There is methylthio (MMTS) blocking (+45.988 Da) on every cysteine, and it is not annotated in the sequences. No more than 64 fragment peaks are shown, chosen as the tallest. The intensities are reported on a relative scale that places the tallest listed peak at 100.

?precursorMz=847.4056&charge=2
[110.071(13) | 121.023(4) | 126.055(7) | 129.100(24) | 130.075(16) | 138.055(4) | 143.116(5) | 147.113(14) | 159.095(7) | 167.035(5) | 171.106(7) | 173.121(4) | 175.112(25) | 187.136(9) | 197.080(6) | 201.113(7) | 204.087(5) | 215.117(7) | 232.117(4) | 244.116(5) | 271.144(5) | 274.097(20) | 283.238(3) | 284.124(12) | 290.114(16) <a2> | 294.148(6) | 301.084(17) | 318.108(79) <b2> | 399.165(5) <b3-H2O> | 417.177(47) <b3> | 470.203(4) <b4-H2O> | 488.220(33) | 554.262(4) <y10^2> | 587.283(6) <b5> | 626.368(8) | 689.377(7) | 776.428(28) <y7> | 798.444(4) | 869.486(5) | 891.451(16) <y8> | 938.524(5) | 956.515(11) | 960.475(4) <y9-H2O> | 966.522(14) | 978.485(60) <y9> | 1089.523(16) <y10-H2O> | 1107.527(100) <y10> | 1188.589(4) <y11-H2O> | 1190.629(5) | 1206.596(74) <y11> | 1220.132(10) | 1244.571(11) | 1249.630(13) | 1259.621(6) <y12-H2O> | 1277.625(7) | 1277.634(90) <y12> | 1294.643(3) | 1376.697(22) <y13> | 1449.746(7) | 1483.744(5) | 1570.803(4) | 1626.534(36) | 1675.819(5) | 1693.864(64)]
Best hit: DW(+15.99)VAVESDSSDALKR
Probability: 0.75
Measured neutral mass: 1692.797 Da

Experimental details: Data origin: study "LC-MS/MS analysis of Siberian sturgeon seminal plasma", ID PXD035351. Organism(s): Acipenser baerii. Sample details: material: seminal plasma; treatment: LH-RH injection. enzyme=trypsin. The experiment used Orbitrap Exploris 480 as its mass spectrometer.